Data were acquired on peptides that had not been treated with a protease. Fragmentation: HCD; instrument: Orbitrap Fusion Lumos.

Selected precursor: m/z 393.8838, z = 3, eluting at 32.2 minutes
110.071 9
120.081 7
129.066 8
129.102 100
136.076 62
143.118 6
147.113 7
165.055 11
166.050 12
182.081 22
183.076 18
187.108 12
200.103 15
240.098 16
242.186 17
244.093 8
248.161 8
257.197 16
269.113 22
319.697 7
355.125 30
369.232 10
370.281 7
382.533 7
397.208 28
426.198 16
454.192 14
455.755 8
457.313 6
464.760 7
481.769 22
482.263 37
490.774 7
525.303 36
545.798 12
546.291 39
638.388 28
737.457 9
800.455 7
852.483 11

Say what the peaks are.
182.081	y1 +Y
269.113	y2 +S
397.208	y3 +K
525.303	y4 +K
638.388	y5 +L
319.697	y5^2+
737.457	y6 +V
369.232	y6^2+
852.483	y7 +D
490.774	y8^2+ +Q
200.103	b2 +AQ
481.769	y8-H2O^2+
482.263	y8-NH3^2+
545.798	y9-H2O^2+
546.291	y9-NH3^2+
183.076	b2-NH3
242.186	int. LK
244.093	int. QD
257.197	int. KK
370.281	int. LKK
457.313	int. LKKS
136.076	imm(Y)

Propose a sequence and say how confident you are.
AQQDVLKKSY [0.99]